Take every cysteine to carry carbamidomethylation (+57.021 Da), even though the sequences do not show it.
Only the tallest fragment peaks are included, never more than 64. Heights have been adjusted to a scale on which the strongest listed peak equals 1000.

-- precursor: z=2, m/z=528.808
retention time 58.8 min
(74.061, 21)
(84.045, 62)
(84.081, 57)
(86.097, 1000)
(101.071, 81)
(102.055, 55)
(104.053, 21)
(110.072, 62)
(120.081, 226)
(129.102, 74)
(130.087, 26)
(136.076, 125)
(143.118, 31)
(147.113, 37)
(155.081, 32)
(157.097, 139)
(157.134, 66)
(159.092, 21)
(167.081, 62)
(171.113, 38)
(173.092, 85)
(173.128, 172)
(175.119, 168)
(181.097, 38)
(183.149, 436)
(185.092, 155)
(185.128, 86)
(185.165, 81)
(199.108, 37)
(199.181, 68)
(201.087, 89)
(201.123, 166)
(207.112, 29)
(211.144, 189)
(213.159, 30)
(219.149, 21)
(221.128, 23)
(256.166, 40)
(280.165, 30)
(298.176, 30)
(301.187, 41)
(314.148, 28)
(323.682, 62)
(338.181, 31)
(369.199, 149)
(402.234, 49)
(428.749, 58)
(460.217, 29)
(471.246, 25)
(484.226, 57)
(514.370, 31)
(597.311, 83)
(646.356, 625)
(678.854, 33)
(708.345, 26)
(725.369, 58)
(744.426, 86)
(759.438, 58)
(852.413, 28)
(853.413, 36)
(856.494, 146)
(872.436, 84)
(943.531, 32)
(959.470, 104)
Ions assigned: 147.113 y1, 301.187 y3, 402.234 y4, 646.356 y6, 323.682 y6^2+, 759.438 y7, 856.494 y8, 428.749 y8^2+, 943.531 y9, 201.123 b2, 298.176 b3, 129.102 y1-H2O, 130.087 y1-NH3, 280.165 b3-H2O, 173.128 a2, 155.081 internal GP, 157.097 internal SP-CO, 167.081 internal SP-H2O, 183.149 internal PL-CO, 185.092 internal SP, 211.144 internal PL, 74.061 imm T, 84.081 imm K-NH3, 86.097 imm L/I, 120.081 imm F
Best match: ISPLPFTGPK
ID confidence: secure, 99%
Mods: none | Monoisotopic mass: 1055.6015 Da | Intensity explained: 64% | Protein match: Metallo-beta-lactamase domain-containing protein (MXAN_5386, Q1D1E0) | Organism: Myxococcus xanthus | Observed mass: 1055.601 Da | Residues the ladder does not order: P5-F6, G8-P9

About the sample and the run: The specimen is from Myxococcus xanthus DK 1622. Experimental condition: strain: DK1622 derivative. The protein sample was treated with trypsin for digestion. What were the spectra measured on? Q Exactive.